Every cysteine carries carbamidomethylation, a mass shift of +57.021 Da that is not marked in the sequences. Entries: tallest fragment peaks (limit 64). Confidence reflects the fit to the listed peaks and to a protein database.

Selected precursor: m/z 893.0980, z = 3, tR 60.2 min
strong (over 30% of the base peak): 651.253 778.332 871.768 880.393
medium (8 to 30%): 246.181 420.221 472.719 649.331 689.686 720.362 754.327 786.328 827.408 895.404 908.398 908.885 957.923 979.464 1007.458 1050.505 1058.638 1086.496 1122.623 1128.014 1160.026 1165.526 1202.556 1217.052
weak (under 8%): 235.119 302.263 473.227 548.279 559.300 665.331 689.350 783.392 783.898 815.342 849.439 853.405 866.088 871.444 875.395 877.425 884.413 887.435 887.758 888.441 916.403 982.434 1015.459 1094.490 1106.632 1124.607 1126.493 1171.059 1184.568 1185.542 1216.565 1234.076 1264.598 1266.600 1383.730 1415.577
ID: GYFEDRRPSSNMDPYVVTGM[+15.9949]IVK
Certainty: 90%
PTMs: oxidation on M20
Chemical formula: C117H181N31O37S2
Theoretical neutral mass: 2676.2676 Da
Error: +1.7 ppm
Share of listed intensity explained: 40%
Bond coverage: 8 of 22
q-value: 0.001
Observed mass: 2676.272 Da
Residues whose order the peaks leave open: G1-R7, P8-D13, P14-Y15, T18-G19, V22-K23
Ions assigned: 246.18 is y2 | 778.33 is b13++ | 871.77 is p-CH4SO+++ | 877.43 is y16++ | 887.44 is p-NH3+++ | 908.40 is b15++ | 957.92 is b16++ | 1007.46 is b17++ | 1086.50 is b19++ | 1122.62 is y10 | 1160.03 is b20++ | 1216.57 is b21++

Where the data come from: The sample was sourced from Ectocarpus siliculosus. Histones acid-extracted from isolated nuclei, TCA-precipitated, separated on 14% SDS-PAGE; bands excised and digested with trypsin/LysC (or chymotrypsin, ArgC, elastase); nanoLC-MS/MS on Q Exactive HF-X or TripleTOF 6600, Mascot search. Experimental condition: strain: Ec32; material: histones from isolated nuclei; extract: acid-extracted histones, SDS-PAGE gel band, protease digest. The peptides come from proteins digested with trypsin. Recorded with HCD fragmentation (instrument: Q Exactive HF-X).